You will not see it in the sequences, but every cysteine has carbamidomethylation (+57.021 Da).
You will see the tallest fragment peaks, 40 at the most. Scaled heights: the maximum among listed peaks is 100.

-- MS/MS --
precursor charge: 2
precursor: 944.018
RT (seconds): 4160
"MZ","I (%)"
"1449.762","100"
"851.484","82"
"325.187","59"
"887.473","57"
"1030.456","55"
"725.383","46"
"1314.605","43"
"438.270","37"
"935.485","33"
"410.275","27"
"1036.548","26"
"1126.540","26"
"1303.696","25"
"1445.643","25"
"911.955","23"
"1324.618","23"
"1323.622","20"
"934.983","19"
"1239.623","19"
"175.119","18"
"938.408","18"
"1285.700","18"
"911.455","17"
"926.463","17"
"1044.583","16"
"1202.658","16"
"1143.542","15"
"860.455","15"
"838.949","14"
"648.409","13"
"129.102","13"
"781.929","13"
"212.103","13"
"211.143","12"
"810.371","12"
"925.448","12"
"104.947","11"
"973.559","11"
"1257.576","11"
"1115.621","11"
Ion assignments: 175.119 (y1), 851.484 (y8), 1126.540 (y10), 1239.623 (y11), 1449.762 (y13), 725.383 (y13^2), 781.929 (y14^2), 838.949 (y15^2), 887.473 (y16^2), 211.143 (b2), 325.187 (b3), 438.270 (b4), 648.409 (b6), 1036.548 (b9), 410.275 (a4), 212.103 (PN internal)
Proposed sequence: IPNLPIICDPSHIGGKR [confident]
Modifications: only the fixed ones
Molecular formula: C83H139N25O23S
Calculated monoisotopic mass: 1886.0196 Da
Matched intensity: 54%
Neutral mass: 1886.021 Da
Probable second peptide in the scan: GEGSLMGNIGYQTNYER (2+), giving 810.371 (y6), 1030.456 (y8), 1143.542 (y9), 1257.576 (y10), 1314.605 (y11), 1445.643 (y12)

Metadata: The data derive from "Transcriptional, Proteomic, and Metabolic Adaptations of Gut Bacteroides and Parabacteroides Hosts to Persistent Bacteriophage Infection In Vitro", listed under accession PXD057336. Digested with trypsin. Measured on Orbitrap Exploris 480 (HCD).